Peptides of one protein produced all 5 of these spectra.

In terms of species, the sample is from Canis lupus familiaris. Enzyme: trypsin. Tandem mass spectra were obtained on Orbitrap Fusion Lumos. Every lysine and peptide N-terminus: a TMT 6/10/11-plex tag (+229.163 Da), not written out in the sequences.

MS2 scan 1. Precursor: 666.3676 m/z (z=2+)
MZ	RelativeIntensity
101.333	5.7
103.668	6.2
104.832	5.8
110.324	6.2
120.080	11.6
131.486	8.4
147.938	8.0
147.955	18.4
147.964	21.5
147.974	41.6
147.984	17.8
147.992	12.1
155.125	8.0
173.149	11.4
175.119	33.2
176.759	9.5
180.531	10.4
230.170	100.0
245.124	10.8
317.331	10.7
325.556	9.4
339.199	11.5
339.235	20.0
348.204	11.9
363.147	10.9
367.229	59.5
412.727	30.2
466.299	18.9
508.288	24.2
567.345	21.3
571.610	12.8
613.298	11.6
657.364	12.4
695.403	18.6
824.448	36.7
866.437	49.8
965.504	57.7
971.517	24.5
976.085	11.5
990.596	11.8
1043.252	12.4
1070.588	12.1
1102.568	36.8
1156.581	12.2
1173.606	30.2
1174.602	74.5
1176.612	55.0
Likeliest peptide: HVTQEFVSR (confidence 99%)
Identified fragments: y1 at 175.119 | y4 at 508.288 | y7 at 866.437 | y8 at 965.504 | b1 at 367.229 | b2 at 466.299 | b3 at 567.345 | b4 at 695.403 | b4^2 at 348.204 | b5 at 824.448 | b5^2 at 412.727 | b6 at 971.517 | b7 at 1070.588 | y2-NH3 at 245.124 | b4-H2O^2 at 339.199 | a1 at 339.235 | precursor-H2O^2 at 657.364 | imm F at 120.080 | intact tag at 230.170

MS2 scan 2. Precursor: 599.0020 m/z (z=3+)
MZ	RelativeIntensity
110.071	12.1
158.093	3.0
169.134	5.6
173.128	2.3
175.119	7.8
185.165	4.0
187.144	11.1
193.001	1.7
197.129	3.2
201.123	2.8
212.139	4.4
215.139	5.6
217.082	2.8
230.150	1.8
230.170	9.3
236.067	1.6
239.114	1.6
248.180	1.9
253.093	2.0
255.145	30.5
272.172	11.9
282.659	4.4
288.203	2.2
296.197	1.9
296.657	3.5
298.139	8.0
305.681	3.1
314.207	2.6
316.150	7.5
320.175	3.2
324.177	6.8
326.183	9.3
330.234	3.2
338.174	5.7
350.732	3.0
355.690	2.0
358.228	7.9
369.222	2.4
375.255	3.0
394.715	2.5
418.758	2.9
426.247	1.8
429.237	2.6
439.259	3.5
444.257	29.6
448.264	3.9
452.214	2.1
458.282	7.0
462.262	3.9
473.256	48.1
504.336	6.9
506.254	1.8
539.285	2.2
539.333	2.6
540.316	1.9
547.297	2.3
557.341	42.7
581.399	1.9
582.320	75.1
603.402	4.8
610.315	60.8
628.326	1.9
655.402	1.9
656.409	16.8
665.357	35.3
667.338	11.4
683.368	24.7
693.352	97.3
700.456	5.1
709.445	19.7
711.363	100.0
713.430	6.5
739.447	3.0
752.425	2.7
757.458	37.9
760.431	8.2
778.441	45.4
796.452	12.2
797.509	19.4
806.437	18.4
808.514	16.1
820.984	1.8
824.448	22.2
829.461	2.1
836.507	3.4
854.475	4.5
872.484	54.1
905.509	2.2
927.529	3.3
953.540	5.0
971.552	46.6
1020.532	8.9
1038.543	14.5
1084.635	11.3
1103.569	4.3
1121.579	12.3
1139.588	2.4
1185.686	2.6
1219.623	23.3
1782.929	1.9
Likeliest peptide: QDHTIVDTVLTAPR (confidence 99%)
Identified fragments: y1 at 175.119 | y2 at 272.172 | y4 at 444.257 | y5 at 557.341 | y6 at 656.409 | y7 at 757.458 | y8 at 872.484 | y9 at 971.552 | y10 at 1084.635 | y11 at 1185.686 | b1 at 358.228 | b2 at 473.256 | b3 at 610.315 | b4 at 711.363 | b5 at 824.448 | b6^2 at 462.262 | b7 at 1038.543 | b8 at 1139.588 | y1-NH3 at 158.093 | y2-NH3 at 255.145 | y3-NH3 at 326.183 | y4-H2O at 426.247 | y5-H2O at 539.333 | y5-NH3 at 540.316 | y7-H2O at 739.447 | y8-H2O at 854.475 | y9-H2O at 953.540 | b3-H2O^2 at 296.657 | b4-H2O at 693.352 | b5-H2O at 806.437 | b6-H2O at 905.509 | b7-H2O at 1020.532 | b8-H2O at 1121.579 | a1 at 330.234 | a3 at 582.320 | a4 at 683.368 | a5 at 796.452 | internal TV-CO at 173.128 | internal TI-CO at 187.144 | internal TI-H2O at 197.129 | internal TV at 201.123 | internal TI at 215.139 | internal DT at 217.082 | internal HT at 239.114 | internal DH at 253.093 | internal TIV-H2O at 296.197 | internal VDT-H2O at 298.139 | internal TIV at 314.207 | internal VDT at 316.150 | internal TIVD at 429.237 | imm H at 110.071 | intact tag at 230.170

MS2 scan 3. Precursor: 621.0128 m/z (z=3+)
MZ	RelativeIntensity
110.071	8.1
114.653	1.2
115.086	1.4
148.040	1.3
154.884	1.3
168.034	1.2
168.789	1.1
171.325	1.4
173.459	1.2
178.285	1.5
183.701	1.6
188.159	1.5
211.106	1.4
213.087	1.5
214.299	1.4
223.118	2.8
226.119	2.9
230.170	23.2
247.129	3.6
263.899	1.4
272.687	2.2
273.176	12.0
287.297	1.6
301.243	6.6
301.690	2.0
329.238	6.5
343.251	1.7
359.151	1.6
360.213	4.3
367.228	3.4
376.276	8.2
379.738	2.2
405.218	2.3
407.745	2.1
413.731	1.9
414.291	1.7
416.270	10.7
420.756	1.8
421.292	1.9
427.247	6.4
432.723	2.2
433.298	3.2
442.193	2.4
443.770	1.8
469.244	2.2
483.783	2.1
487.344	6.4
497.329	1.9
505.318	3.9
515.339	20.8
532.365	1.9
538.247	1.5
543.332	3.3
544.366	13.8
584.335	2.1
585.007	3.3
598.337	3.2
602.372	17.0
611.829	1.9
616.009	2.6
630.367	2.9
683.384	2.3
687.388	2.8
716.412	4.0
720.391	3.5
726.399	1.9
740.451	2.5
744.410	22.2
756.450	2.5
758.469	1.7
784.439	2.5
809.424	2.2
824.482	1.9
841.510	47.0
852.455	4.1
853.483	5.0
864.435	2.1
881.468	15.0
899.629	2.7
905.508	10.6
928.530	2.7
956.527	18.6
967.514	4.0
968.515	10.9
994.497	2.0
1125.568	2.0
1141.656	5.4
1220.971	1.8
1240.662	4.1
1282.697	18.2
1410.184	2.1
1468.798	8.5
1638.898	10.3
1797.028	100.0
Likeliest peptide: VSVPQTDM[Oxidation]RPEK (confidence 99%)
Identified fragments: y1 at 376.276 | y2 at 505.318 | y3 at 602.372 | y3^2 at 301.690 | y4 at 758.469 | y4^2 at 379.738 | y5 at 905.508 | b1 at 329.238 | b2 at 416.270 | b3 at 515.339 | b5 at 740.451 | b7 at 956.527 | y5-CH4SO at 841.510 | y9-CH4SO at 1282.697 | y11-CH4SO at 1468.798 | b3-H2O at 497.329 | a1 at 301.243 | a3 at 487.344 | a7 at 928.530 | internal PQTD at 442.193 | intact tag at 230.170

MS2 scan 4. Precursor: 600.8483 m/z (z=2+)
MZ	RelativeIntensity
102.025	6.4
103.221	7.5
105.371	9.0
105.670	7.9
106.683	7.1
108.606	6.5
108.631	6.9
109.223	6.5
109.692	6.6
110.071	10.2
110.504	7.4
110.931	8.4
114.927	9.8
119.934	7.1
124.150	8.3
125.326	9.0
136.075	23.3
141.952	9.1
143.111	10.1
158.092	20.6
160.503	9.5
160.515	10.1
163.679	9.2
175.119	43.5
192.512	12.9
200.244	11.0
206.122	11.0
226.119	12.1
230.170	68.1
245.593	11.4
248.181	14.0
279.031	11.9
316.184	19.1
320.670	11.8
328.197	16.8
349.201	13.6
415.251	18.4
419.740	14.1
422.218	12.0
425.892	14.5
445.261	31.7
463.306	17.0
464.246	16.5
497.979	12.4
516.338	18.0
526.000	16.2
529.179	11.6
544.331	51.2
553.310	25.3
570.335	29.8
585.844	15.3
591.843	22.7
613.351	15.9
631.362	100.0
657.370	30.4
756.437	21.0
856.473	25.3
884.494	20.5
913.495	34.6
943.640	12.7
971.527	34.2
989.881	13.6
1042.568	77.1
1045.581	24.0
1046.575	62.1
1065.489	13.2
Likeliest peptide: SQVSPQGLR (confidence 99%)
Identified fragments: y1 at 175.119 | y5 at 570.335 | y6 at 657.370 | y7 at 756.437 | y8 at 884.494 | b2 at 445.261 | b3 at 544.331 | b4 at 631.362 | b6 at 856.473 | b7 at 913.495 | y1-NH3 at 158.092 | y3-NH3 at 328.197 | y5-NH3 at 553.310 | b4-H2O at 613.351 | a3 at 516.338 | precursor-H2O^2 at 591.843 | internal PQ at 226.119 | intact tag at 230.170

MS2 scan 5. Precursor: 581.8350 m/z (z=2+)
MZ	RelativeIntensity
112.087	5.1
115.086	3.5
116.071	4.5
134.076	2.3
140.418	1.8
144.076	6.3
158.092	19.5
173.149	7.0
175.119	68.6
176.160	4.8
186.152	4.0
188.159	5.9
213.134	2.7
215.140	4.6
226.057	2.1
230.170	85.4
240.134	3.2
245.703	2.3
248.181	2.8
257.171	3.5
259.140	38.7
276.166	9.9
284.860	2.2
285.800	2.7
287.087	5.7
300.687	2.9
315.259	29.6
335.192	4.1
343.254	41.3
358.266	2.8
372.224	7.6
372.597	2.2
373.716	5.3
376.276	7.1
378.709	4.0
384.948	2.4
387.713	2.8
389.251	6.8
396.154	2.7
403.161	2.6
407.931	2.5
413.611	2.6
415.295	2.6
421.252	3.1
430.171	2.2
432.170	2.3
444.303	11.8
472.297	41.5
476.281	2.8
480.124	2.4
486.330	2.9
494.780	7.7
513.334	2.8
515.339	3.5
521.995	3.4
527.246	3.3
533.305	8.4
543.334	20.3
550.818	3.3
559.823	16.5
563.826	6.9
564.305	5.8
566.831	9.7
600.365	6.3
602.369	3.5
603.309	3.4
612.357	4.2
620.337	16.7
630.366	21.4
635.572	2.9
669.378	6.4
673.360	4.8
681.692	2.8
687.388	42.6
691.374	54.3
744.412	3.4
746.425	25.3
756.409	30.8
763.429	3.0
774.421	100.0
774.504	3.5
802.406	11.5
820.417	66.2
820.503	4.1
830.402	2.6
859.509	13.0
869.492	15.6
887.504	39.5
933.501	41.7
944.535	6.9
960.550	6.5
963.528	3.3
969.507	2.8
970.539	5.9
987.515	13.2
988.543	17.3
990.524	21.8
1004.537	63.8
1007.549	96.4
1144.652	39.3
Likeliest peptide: LEASGSLTR (confidence 99%)
Identified fragments: y1 at 175.119 | y2 at 276.166 | y3 at 389.251 | y4 at 476.281 | y5 at 533.305 | y6 at 620.337 | y7 at 691.374 | y8 at 820.417 | b1 at 343.254 | b2 at 472.297 | b3 at 543.334 | b4 at 630.366 | b5 at 687.388 | b6 at 774.421 | b7 at 887.504 | b8 at 988.543 | y1-NH3 at 158.092 | y2-NH3 at 259.140 | y3-NH3 at 372.224 | y6-NH3 at 603.309 | y7-H2O at 673.360 | y8-H2O at 802.406 | b4-H2O at 612.357 | b5-H2O at 669.378 | b6-H2O at 756.409 | b7-H2O at 869.492 | b8-H2O at 970.539 | a1 at 315.259 | a2 at 444.303 | a3 at 515.339 | a4 at 602.369 | a6 at 746.425 | a7 at 859.509 | a8 at 960.550 | internal LT at 215.140 | imm R-NH3 at 112.087 | intact tag at 230.170

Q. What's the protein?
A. Integrin beta (ITGB4, A0A8C0M6I2).